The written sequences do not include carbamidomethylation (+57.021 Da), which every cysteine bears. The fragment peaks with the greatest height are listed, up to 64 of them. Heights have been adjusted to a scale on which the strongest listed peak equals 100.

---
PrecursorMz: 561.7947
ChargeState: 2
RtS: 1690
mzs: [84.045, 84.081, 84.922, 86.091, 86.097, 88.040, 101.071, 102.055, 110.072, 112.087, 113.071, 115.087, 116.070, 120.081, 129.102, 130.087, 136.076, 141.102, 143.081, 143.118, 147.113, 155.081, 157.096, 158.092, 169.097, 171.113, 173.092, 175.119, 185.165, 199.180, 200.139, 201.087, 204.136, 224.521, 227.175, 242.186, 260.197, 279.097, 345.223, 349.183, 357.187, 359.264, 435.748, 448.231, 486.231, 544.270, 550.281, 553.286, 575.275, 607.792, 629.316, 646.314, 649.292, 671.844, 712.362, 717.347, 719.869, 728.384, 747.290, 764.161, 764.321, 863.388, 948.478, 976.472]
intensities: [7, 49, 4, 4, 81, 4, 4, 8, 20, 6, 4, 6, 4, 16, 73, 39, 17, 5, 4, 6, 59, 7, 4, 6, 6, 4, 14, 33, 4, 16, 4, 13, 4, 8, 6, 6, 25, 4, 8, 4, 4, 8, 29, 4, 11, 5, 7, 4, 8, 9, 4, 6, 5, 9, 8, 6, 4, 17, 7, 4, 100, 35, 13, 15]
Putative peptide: RAEEYDVLK
How sure: 99%
PTMs: none
Formula: C49H79N13O17
Precursor neutral mass: 1121.575 Da
Order taken from the database: R1-E3
Peak annotations: 764.32 = b6, 86.10 = immonium L/I, 129.10 = y1-H2O, 147.11 = y1, 84.08 = immonium K-NH3, 130.09 = y1-NH3, 863.39 = b7, 260.20 = y2, 136.08 = immonium Y, 976.47 = b8, 173.09 = internal AE-CO, 201.09 = internal AE, 948.48 = y8-H2O, 486.23 = b4, 102.06 = immonium E, 359.26 = y3, 747.29 = b6-NH3, 84.05 = immonium E-H2O, 242.19 = y2-H2O, 112.09 = immonium R-NH3, 649.29 = b5, 88.04 = immonium D, 279.10 = internal YD, 553.29 = precursor-NH3++, 357.19 = b3

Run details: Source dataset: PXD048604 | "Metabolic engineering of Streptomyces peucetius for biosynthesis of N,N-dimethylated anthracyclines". The biological source of the sample is Streptomyces peucetius subsp. caesius. The industrial Streptomyces peucetius strain G001 was engineered with aclarubicin and rhodomycin pathway genes and a dnrS deletion to produce N,N-dimethylated anthracyclines. Label-free quantitative proteomics of the engineered strain MAG304, grown in E1 medium and harvested after 2, 3 or 4 days, was used to check whether the P450 DoxA is abundant enough. Digestion of the proteins employed trypsin. Recorded with HCD fragmentation (instrument: Q Exactive HF).